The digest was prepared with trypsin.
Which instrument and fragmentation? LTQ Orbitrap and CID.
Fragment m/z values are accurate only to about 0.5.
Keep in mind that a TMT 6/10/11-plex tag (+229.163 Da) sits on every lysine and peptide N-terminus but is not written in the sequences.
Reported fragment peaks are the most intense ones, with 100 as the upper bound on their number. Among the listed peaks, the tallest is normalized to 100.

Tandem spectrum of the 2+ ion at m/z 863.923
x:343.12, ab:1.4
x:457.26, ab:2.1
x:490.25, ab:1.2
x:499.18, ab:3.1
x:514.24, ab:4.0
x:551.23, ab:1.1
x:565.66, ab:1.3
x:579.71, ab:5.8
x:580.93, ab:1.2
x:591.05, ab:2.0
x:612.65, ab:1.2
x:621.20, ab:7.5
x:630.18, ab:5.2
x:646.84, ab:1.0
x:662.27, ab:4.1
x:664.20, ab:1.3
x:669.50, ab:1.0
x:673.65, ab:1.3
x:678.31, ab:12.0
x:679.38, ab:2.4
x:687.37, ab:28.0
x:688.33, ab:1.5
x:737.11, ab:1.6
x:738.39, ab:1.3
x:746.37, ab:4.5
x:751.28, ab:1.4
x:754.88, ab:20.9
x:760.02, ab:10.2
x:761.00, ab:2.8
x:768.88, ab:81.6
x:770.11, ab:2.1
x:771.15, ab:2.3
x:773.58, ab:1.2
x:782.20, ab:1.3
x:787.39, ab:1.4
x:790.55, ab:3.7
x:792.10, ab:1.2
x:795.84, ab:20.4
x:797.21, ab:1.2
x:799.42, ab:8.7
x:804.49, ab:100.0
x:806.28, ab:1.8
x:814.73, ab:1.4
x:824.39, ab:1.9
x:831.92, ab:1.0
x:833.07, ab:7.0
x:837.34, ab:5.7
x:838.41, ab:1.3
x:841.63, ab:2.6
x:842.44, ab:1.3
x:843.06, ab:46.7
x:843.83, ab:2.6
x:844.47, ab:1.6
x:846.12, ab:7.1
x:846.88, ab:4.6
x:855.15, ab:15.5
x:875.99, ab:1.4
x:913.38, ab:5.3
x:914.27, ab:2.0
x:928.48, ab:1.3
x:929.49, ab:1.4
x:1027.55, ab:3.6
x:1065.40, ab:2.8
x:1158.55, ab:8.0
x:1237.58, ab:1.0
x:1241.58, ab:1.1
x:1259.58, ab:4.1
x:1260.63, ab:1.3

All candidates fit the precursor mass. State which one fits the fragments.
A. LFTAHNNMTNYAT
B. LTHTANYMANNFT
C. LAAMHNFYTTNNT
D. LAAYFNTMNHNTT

A. b and y ions that find a matching peak: 20 for A, 4 for B, 2 for C and 3 for D.

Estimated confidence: confident
Fragment matches:
ion	m/z
y9	1065.40
b4	662.27
b5	799.42
b6	913.38
b6 2+	457.26
b7	1027.55
b7 2+	514.24
b8	1158.55
b8 2+	579.71
b9	1259.58
b10 2+	687.37
b11 2+	768.88
b12 2+	804.49
b10-H2O 2+	678.31
b11-H2O 2+	760.02
b12-NH3 2+ or b12-H2O 2+	795.84
p-H2O 2+	855.15
b6 isotope	914.27
b9 isotope	1260.63